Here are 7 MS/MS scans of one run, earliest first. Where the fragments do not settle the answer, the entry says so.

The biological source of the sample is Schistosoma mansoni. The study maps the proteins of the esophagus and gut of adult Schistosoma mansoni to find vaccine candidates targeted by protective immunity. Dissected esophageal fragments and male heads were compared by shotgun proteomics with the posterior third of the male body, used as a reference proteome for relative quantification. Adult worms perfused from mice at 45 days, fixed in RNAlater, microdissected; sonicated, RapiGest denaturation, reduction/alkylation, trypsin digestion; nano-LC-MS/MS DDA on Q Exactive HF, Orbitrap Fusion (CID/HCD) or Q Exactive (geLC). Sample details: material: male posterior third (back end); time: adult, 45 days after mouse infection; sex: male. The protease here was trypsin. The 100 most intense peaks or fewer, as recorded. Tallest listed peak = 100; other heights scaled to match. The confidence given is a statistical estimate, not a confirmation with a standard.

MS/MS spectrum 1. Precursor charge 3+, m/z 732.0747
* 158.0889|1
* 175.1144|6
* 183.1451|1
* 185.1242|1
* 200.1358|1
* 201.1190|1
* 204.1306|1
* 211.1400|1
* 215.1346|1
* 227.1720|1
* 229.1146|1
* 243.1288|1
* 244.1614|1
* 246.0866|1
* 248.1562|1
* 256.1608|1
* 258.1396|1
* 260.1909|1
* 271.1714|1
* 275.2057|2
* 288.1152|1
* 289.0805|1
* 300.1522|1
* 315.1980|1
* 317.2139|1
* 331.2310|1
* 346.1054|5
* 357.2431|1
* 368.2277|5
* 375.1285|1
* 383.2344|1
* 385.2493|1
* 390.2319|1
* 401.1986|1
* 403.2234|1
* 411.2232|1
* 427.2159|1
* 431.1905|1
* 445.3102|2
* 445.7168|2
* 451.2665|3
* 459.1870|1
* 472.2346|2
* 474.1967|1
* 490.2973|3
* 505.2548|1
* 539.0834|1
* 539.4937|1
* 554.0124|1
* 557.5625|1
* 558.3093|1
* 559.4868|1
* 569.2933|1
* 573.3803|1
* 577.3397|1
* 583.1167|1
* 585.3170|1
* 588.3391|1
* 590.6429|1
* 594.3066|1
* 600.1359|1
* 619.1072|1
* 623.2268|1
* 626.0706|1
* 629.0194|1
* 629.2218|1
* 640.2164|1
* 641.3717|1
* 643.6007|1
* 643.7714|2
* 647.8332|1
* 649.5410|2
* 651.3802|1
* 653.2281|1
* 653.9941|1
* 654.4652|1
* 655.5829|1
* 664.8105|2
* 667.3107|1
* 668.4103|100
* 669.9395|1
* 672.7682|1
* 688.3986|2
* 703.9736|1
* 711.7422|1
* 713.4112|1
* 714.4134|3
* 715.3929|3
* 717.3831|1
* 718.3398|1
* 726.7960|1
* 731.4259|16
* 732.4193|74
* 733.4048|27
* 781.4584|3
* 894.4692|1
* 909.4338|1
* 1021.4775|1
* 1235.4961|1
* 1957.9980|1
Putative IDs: {"VVSVFVTGAISMTHVLTYIR isolated at M+1": "possible, 45%", "LFQALNSRINTFTSRLNAK": "unlikely, 15%", "another sequence or form": "possible, 40%"}
Peaks accounted for, taking the likeliest candidate:
ion	m/z
y3	451.2665
b4	385.2493
b14 2+	715.3929
y2-NH3	271.1714
y9-H2O 2+	558.3093
b7-H2O	714.4134

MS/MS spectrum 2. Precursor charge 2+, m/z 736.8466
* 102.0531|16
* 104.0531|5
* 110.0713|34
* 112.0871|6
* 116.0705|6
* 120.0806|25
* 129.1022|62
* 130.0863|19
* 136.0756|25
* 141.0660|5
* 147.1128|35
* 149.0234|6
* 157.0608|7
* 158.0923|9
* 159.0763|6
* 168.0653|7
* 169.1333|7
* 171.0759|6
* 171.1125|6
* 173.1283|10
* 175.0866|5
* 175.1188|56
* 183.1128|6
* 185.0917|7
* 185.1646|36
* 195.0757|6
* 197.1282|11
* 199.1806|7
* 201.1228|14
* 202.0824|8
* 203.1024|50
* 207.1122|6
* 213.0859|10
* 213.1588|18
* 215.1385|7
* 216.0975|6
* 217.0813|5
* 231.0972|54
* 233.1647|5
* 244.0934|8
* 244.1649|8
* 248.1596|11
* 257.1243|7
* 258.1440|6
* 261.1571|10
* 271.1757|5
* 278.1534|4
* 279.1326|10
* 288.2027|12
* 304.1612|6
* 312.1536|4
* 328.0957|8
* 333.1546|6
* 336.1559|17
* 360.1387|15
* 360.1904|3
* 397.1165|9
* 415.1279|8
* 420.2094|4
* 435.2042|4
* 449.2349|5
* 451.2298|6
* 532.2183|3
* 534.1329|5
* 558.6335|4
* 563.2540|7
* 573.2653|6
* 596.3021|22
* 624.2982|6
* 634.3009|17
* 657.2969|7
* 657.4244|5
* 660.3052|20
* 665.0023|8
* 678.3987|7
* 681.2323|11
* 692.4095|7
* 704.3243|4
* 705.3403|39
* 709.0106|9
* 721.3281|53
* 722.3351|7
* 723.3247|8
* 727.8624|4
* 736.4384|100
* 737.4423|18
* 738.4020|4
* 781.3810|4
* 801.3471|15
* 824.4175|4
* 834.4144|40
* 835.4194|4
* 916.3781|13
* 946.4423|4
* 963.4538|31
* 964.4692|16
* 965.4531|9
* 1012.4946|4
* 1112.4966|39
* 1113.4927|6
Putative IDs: {"VLM(ox)PVDGSEHSER isolated at M+1": "confident, 99%"}
Backbone bonds with an ion: 7 of 12
Residues the ladder does not order: V1-L2, P4-V5, G7-S8, E9-S11
Peaks accounted for:
ion	m/z
y1	175.1188
y2	304.1612
y5	657.2969
y7	801.3471
y8	916.3781
y10	1112.4966
b2	213.1588
b3	360.1904
y1-NH3	158.0923
a2	185.1646
immonium M	104.0531
immonium H	110.0713
immonium R-NH3	112.0871
y10 M+1	1113.4927

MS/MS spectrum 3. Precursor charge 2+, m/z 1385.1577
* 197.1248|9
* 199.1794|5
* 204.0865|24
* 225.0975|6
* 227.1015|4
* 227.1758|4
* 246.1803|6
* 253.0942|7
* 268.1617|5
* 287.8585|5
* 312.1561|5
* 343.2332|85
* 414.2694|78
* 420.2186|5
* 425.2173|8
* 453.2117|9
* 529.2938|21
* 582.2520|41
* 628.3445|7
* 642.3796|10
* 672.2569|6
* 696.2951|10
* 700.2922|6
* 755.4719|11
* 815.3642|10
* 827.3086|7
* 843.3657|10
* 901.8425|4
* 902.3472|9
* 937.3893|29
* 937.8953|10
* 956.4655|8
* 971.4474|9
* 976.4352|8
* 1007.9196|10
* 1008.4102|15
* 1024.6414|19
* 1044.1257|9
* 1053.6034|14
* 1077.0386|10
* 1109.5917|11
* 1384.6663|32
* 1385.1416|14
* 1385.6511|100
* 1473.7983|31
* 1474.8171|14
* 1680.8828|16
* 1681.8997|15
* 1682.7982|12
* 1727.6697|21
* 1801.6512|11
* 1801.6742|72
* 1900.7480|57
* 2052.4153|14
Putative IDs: {"SIDHENFQC(cam)HMTEDGVLILDAPVK isolated at M+1": "confident, 98%"}
Backbone bonds with an ion: 13 of 23
Residues the ladder does not order: S1-H4, Q8-D14, V23-K24
Peaks accounted for:
ion	m/z
y2	246.1803
y3	343.2332
y4	414.2694
y5	529.2938
y6	642.3796
y7	755.4719
y10	1024.6414
b4	453.2117
b5	582.2520
b6	696.2951
b7	843.3657
b15	1801.6742
b16	1900.7480
b14-NH3	1727.6697
a7	815.3642
int. LI-CO	199.1794
int. DH-CO	225.0975
int. LI	227.1758
int. DH	253.0942

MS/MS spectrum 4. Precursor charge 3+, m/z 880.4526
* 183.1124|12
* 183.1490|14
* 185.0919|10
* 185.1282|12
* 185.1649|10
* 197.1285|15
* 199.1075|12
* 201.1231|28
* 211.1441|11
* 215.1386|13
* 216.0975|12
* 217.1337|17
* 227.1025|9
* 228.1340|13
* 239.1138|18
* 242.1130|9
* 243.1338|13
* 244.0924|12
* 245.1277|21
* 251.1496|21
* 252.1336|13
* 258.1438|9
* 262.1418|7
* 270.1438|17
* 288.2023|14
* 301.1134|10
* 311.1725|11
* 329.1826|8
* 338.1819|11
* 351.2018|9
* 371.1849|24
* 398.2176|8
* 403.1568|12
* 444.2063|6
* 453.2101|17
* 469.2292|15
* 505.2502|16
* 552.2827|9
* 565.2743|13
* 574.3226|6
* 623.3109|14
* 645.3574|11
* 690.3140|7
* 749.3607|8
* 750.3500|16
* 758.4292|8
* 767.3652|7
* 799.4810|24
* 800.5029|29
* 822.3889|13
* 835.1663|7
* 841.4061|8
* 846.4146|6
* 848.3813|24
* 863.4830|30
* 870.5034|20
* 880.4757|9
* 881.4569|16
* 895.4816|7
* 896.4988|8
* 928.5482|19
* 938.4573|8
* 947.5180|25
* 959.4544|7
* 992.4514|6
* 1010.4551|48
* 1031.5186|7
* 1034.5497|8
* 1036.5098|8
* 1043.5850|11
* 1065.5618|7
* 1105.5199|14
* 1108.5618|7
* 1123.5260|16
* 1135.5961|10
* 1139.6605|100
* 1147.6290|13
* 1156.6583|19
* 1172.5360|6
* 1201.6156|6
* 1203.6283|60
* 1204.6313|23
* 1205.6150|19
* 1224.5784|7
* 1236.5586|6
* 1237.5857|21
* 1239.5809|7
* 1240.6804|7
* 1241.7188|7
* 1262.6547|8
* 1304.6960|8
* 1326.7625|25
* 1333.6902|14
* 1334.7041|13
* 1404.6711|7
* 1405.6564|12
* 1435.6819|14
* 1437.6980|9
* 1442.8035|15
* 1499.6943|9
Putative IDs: {"LSQM(ox)ILDNEHN(deam)GILDQGSGVLVLR isolated at M+1": "likely, 75%", "LSQM(ox)ILDN(deam)EHNGILDQGSGVLVLR isolated at M+1": "unlikely, 15%"}
Peaks accounted for, taking the likeliest candidate:
ion	m/z
y2	288.2023
y8	800.5029
y9	928.5482
y10	1043.5850
y11	1156.6583
y13	1326.7625
b2	201.1231
b3	329.1826
y11-NH3	1139.6605
b2-H2O	183.1124
b3-H2O	311.1725
int. DQG	301.1134

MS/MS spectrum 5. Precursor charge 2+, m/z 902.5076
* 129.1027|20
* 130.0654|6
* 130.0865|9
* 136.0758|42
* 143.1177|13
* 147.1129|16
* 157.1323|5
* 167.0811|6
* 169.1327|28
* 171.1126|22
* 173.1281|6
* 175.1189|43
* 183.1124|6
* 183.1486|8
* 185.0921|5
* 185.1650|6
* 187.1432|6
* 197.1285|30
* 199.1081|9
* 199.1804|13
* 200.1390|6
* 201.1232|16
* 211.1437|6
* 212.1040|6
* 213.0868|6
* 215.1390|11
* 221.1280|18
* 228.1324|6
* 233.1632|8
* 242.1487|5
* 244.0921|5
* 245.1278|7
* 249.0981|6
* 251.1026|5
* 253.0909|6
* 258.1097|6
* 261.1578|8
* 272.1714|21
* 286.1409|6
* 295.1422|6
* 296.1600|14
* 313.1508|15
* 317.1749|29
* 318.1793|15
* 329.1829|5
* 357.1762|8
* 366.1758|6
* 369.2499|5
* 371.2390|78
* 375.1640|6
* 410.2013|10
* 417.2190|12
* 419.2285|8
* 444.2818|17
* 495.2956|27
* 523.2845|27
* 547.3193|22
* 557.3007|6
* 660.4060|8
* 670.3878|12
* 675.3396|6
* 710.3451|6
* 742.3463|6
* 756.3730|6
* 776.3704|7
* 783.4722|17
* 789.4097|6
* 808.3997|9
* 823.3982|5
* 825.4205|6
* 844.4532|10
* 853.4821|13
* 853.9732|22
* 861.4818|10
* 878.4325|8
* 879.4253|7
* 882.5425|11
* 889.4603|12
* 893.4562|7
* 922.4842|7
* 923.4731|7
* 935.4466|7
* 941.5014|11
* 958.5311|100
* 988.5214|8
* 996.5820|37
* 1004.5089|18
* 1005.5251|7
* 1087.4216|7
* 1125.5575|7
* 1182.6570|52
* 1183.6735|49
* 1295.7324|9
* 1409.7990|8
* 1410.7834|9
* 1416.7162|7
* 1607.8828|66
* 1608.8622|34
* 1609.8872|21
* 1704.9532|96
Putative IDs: {"VPPTNIWNVILADVPR": "likely, 75%", "another sequence or form": "unlikely, 25%"}
Peaks accounted for:
ion	m/z
y1	175.1189
y2	272.1714
y3	371.2390
y5	557.3007
y6	670.3878
y7	783.4722
y8	882.5425
y9	996.5820
y10	1182.6570
y11	1295.7324
y12	1409.7990
y14	1607.8828
y15	1704.9532
b2	197.1285
b8	922.4842
y15-NH3 2+	844.4532
b9-NH3	1004.5089
a2	169.1327
int. ADV	286.1409
int. PTN-H2O	295.1422
int. PPT	296.1600
int. PTN	313.1508
int. TNI	329.1829
int. PPTN	410.2013
int. PPTNI	523.2845

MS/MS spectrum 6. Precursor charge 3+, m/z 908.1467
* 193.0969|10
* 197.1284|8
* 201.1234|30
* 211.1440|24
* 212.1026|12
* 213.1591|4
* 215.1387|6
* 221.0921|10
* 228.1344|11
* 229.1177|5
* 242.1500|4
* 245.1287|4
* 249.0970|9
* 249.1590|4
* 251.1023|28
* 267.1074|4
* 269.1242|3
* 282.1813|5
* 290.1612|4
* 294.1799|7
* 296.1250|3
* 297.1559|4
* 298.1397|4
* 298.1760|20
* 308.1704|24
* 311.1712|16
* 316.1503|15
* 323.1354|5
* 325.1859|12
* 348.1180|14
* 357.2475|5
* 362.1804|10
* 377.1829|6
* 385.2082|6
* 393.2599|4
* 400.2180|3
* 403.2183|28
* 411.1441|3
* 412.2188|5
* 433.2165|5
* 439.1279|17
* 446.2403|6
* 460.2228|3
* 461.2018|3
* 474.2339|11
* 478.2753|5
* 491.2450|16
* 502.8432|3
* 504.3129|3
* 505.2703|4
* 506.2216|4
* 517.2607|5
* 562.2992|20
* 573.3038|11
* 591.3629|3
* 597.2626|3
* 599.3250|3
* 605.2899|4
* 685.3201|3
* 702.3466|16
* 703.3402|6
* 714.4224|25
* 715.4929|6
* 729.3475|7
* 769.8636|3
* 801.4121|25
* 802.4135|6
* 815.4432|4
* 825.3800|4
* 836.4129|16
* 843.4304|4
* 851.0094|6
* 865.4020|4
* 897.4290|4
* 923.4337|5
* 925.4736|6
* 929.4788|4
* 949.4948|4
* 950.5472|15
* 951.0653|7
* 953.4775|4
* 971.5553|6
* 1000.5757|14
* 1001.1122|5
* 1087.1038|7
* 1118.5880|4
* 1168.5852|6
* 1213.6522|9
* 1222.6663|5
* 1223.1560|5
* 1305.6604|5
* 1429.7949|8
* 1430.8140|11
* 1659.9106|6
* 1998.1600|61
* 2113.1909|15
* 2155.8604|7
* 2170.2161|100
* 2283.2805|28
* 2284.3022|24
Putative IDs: {"DYC(cam)LGDVSLLRPTLFASVPTVLER isolated at M+1": "unlikely, 25%", "another sequence or form": "likely, 75%"}
Peaks accounted for:
ion	m/z
y6	714.4224
y9	971.5553
y13	1429.7949
y18	1998.1600
y19	2113.1909
y20	2170.2161
y21	2283.2805
b3	439.1279
y3-NH3	400.2180
y22-NH3 2+	1213.6522
a2	251.1023
int. VPT	298.1760
int. LGDV	385.2082
y21 M+1	2284.3022

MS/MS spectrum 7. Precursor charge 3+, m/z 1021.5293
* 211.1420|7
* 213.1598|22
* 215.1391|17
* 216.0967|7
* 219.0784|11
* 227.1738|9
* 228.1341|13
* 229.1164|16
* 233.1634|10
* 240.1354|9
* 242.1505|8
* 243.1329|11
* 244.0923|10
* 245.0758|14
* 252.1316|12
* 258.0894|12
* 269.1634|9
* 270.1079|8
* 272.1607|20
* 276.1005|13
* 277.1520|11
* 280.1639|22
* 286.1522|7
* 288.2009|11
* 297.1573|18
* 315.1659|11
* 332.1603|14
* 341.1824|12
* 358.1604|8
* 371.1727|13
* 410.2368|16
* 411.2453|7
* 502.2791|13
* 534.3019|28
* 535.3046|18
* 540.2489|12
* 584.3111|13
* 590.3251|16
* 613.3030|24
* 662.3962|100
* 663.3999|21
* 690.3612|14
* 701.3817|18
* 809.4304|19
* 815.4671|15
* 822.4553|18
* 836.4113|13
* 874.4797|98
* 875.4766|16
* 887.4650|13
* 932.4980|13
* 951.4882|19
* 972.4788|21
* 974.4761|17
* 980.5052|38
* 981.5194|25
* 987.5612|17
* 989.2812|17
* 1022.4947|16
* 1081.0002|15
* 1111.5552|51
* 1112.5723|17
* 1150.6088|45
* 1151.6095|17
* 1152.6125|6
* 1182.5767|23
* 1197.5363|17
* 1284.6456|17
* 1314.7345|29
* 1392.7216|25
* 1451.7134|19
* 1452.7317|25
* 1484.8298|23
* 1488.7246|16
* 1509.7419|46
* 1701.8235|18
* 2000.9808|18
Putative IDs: {"PC(cam)LLEPVYLVEIQGPATAMGGIYSTLNR": "probable, 90%"}
Backbone bonds with an ion: 10 of 27
Residues the ladder does not order: P1-C2, L4-E5, P6-V7, L9-G14, P15-T17, G20-Y23, S24-R28
Peaks accounted for:
ion	m/z
y5	590.3251
y9	980.5052
y10	1111.5552
y11	1182.5767
y14	1451.7134
b2	258.0894
b3	371.1727
b5	613.3030
b7	809.4304
b8	972.4788